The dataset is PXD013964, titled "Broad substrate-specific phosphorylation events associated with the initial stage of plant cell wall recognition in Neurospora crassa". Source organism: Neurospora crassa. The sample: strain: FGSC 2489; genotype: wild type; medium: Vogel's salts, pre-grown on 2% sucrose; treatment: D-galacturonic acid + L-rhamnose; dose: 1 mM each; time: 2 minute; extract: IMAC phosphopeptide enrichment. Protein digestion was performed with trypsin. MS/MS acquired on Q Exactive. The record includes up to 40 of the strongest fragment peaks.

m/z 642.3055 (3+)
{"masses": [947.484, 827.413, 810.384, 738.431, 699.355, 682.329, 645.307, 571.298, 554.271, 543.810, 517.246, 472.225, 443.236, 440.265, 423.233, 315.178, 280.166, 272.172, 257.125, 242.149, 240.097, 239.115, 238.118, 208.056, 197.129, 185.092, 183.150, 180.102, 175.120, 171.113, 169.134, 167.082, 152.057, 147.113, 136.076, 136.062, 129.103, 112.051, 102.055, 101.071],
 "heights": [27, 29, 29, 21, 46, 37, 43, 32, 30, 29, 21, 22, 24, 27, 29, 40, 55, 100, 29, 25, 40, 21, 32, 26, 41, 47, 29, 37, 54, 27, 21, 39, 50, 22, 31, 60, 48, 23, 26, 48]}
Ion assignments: 101.071 imm Q; 102.055 imm E; 175.120 y1; 197.129 b2-CH4SO; 315.178 y3-H3PO4; 443.236 y4-H3PO4; 517.246 b4; 571.298 y5-H3PO4; 645.307 b5; 699.355 y6-H3PO4; 827.413 y7-H3PO4
Sequence: IM[+15.9949]QQQLELQQQQAS[+79.9663]R [99%]
Formula: C75H130N25O30PS | Calculated monoisotopic mass: 1923.8874 Da | Intensity explained: 28% | Taxon: Neurospora crassa | Measured neutral mass: 1923.895 Da | Stretches of unproven order: I1-Q4, L6-S14